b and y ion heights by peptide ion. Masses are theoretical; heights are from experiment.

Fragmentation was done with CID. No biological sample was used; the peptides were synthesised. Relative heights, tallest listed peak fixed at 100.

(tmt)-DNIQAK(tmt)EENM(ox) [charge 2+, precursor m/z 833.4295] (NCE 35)
345.197   19.0 b1
459.240   11.0 b2
564.843   19.0 b6++
572.324   12.0 b3
629.364   39.0 b7++
693.885   72.0 b8++
700.383   18.0 b4
750.907   100.0 b9++
771.420   15.0 b5
895.439   5.0 y5
966.476   9.0 y6
1094.535   8.0 y7
1128.678   6.0 b6
1207.619   4.0 y8
1257.720   17.0 b7
1321.662   13.0 y9
1386.763   3.0 b8

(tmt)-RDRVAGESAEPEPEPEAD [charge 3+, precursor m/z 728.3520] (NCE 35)
431.177   47.4 y4
501.298   3.5 b2
507.288   7.0 b7++
586.323   8.8 b9++
650.844   43.8 b10++
657.273   21.1 y6
699.370   1.8 b11++
763.892   100.0 b12++
812.418   5.3 b13++
876.939   98.2 b14++
883.368   15.8 y8
884.526   7.0 b6
989.987   63.1 b16++
1013.569   1.8 b7
1025.506   5.3 b17++
1300.681   1.8 b10

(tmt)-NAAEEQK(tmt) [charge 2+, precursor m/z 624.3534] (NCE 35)
344.213   23.6 b1
376.276   22.5 y1
381.713   1.6 y4++
415.250   18.6 b2
417.232   1.2 y5++
452.750   3.1 y6++
486.287   19.0 b3
504.334   32.9 y2
615.330   100.0 b4
633.377   19.0 y3
744.373   38.8 b5
762.419   16.7 y4
833.457   27.9 y5
872.431   12.0 b6
904.494   22.5 y6

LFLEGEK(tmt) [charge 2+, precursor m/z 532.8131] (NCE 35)
261.160   36.0 b2
346.195   1.0 y4++
374.244   18.0 b3
376.276   48.0 y1
402.737   39.0 y5++
476.271   15.0 y6++
503.286   34.0 b4
505.318   34.0 y2
560.308   4.0 b5
562.340   100.0 y3
689.350   16.0 b6
691.382   63.0 y4
804.466   43.0 y5

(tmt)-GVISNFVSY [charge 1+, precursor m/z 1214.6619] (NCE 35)
386.260   9.0 b2
499.344   16.0 b3
586.376   11.0 b4
700.419   35.0 b5
829.409   1.0 y7
847.488   88.0 b6
928.477   1.0 y8
946.556   100.0 b7
1033.588   54.0 b8

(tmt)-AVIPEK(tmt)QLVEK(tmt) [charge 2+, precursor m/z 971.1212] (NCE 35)
301.207   12.0 b1
376.276   12.0 y1
400.276   36.0 b2
505.318   11.0 y2
513.360   40.0 b3
601.897   10.0 y6++
604.387   8.0 y3
612.889   3.0 b7++
669.431   6.0 b8++
714.945   58.0 y8++
717.471   7.0 y4
718.966   6.0 b9++
739.455   7.0 b5
771.487   16.0 y9++
783.487   11.0 b10++
821.021   13.0 y10++
845.529   6.0 y5
1096.713   6.0 b6
1202.787   12.0 y6
1224.772   6.0 b7
1331.830   3.0 y7
1337.856   8.0 b8
1428.883   100.0 y8
1436.924   11.0 b9
1541.967   17.0 y9
1565.967   12.0 b10
1641.035   6.0 y10

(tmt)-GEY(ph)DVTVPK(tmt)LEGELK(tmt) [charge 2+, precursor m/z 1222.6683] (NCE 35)
376.276   5.0 y1
416.234   2.0 b2
489.360   4.0 y2
618.402   2.0 y3
659.264   2.0 b3
675.424   12.0 y4
686.434   3.0 y8++
774.291   28.0 b4
786.492   3.0 y10++
804.466   4.0 y5
836.026   3.0 y11++
873.359   14.0 b5
885.460   1.0 b11++
893.540   1.0 y12++
913.971   1.0 b12++
917.551   7.0 y6
974.407   6.0 b6
978.492   3.0 b13++
1015.055   1.0 y13++
1035.034   1.0 b14++
1073.475   19.0 b7
1170.528   1.0 b8
1274.808   2.0 y7
1371.861   100.0 y8
1470.930   10.0 y9
1527.786   4.0 b9
1571.977   9.0 y10
1640.870   3.0 b10
1671.046   15.0 y11
1769.913   7.0 b11
1786.073   1.0 y12
1955.977   2.0 b13

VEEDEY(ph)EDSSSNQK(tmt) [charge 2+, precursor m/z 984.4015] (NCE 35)
358.161   5.0 b3
376.276   58.0 y1
473.188   7.0 b4
504.334   41.0 y2
602.230   19.0 b5
618.377   47.0 y3
705.409   76.0 y4
748.311   8.0 y10++
792.441   94.0 y5
805.825   23.0 y11++
845.260   52.0 b6
870.346   52.0 y12++
879.473   100.0 y6
934.867   16.0 y13++
974.303   7.0 b7
994.500   54.0 y7
1089.330   43.0 b8
1123.543   59.0 y8
1176.362   20.0 b9
1263.394   13.0 b10
1350.426   12.0 b11
1366.573   37.0 y9
1464.469   9.0 b12
1495.615   6.0 y10
1592.527   17.0 b13
1610.642   7.0 y11